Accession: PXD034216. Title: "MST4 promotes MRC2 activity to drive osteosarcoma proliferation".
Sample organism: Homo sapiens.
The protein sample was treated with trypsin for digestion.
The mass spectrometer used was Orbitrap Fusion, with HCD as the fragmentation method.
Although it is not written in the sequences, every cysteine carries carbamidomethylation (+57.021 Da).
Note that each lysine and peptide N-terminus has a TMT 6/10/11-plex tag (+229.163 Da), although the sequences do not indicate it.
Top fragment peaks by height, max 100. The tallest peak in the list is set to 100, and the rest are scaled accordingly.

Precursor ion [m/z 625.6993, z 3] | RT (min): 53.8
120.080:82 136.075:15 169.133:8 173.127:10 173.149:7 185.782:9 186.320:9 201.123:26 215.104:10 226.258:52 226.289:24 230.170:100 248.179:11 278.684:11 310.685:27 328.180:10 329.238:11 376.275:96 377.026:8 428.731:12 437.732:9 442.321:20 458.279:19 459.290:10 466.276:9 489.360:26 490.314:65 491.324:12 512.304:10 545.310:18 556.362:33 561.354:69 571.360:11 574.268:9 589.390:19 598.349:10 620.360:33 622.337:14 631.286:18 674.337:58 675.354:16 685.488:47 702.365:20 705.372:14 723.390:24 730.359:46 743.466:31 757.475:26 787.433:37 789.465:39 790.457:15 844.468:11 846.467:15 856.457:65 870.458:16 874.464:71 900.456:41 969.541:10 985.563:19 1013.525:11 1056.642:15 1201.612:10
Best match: EVSEISIVDIANK [99%]
Modifications: only the fixed ones | Chemical formula: C77[13C]8H145N17[15N]2O27 | Calculated monoisotopic mass: 1874.0766 Da | Precursor mass error: -0.3 ppm | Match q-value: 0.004 | Protein match: Golgin subfamily B member 1 (GOLGB1, Q14789) | Residues: 523-535 | Taxon: Homo sapiens | Observed mass: 1874.076 Da
Labelled peaks:
* 230.170 = cleaved tag
* 376.275 = y1
* 458.279 = b2
* 490.314 = y2
* 545.310 = b3
* 561.354 = y3
* 787.433 = b5
* 789.465 = y5
* 846.467 = a6
* 856.457 = b6-18
* 874.464 = b6
* 969.541 = b7-18